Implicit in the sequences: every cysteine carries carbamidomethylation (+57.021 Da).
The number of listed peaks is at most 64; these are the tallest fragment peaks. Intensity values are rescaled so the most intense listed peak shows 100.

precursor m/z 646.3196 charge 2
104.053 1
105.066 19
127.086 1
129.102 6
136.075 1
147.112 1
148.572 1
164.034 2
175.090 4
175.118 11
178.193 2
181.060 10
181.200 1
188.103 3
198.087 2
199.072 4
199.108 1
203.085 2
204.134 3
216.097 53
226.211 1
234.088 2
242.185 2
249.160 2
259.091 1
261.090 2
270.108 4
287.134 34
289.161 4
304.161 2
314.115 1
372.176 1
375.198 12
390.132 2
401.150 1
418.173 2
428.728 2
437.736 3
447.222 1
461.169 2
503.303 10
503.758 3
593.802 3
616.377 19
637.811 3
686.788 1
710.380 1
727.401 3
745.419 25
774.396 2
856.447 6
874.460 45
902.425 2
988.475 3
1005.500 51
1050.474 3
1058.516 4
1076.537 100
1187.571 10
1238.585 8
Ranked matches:
1. SQAMEELKAER 99%
Modifications: none
Chemical formula: C52H90N16O20S
Calculated mass: 1290.6238 Da
Share of listed intensity explained: 81%
Bond coverage: 8 of 10
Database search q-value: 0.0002
Observed mass: 1290.625 Da
Explained peaks: y9 (1076.537) | b2 (216.097) | y8 (1005.500) | y7 (874.460) | b3 (287.134) | y6 (745.419) | y5 (616.377) | y3 (375.198) | y1 (175.118) | y10-17 (1187.571) | y7-18 (856.447) | b3-17 (270.108) | b2-17 (199.072) | internal AM-28 (175.090) | y7^2+ (437.736) | b9 (988.475) | y10-18^2+ (593.802) | y6-18 (727.401) | a2 (188.103) | b2-18 (198.087) | internal AM (203.085) | y2 (304.161) | b4 (418.173) | internal ME (261.090) | internal MEE (390.132) | internal AMEE (461.169) | internal LK (242.185) | y7-18^2+ (428.728) | internal EEL (372.176) | internal EE (259.091) | b4-17 (401.150) | imm M (104.053)

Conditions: Digestion protease: trypsin. Data were collected on Orbitrap Fusion Lumos.